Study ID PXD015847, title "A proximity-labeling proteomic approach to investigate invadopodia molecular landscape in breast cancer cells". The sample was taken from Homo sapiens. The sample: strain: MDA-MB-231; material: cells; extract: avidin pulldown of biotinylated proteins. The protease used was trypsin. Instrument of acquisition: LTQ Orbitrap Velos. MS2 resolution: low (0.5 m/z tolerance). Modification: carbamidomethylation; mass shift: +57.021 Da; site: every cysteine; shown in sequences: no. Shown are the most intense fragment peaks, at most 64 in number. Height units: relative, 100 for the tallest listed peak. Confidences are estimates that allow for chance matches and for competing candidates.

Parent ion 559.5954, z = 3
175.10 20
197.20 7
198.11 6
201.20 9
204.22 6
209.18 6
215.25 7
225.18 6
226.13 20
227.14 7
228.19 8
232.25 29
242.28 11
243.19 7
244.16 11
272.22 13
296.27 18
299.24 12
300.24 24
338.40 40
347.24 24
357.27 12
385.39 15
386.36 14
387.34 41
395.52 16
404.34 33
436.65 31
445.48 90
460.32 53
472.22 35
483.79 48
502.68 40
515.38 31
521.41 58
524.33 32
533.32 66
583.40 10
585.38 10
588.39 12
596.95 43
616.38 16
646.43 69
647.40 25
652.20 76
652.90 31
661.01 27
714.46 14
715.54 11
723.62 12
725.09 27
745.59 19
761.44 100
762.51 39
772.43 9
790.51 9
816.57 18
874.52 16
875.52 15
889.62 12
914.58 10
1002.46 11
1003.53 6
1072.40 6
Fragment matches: 175.10 y1+, 201.20 a2+, 215.25 y2-NH3+, 232.25 y2+, 338.40 y6++, 347.24 y3+, 357.27 b3+, 460.32 y4+, 483.79 y13+++, 521.41 y14+++, 524.33 b5-H2O+, 588.39 y5+, 596.95 y11++, 661.01 y12++, 714.46 b13-H2O++, 723.62 b13++, 725.09 y13++, 772.43 b7+, 790.51 y7+, 1002.46 b9+, 1072.40 b10-NH3+
First choice: DLKQGDDDDSKIN(deam)GR
Reliability: 98%
Mass error: -0.3 ppm | Matched intensity: 32% | Backbone bonds with an ion: 12 of 14 | Protein match: Pumilio homolog 2 (PUM2, Q8TB72) | Species: Homo sapiens | Neutral mass: 1675.764 Da | Order not fixed by the main ion series: G5-D7